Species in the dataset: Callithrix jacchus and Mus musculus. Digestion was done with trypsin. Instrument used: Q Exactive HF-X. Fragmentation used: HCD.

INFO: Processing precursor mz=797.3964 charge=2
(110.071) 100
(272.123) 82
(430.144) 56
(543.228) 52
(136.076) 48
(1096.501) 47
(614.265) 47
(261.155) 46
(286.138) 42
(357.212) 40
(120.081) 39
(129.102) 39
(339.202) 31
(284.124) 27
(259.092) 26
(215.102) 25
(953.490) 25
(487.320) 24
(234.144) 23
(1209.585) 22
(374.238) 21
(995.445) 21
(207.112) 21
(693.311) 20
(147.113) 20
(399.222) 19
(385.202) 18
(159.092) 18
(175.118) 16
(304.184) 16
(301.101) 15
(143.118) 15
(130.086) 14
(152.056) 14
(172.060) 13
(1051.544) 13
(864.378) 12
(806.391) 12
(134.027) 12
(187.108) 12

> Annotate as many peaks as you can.
147.113,y1
261.155,y2
374.238,y3
487.320,y4
995.445,y8
1096.501,y9
1209.585,y10
215.102,b2
272.123,b3
385.202,b4
129.102,y1-H2O
130.086,y1-NH3
357.212,y3-NH3
187.108,a2
286.138,int(DGL)
399.222,int(DGLL)

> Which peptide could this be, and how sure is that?
1. VDGLLTC(+58.01)C(+58.01)SVLINK (0.99)

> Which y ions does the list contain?
y1, y2, y3, y4, y8, y9 and y10.

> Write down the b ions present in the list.
b2, b3 and b4.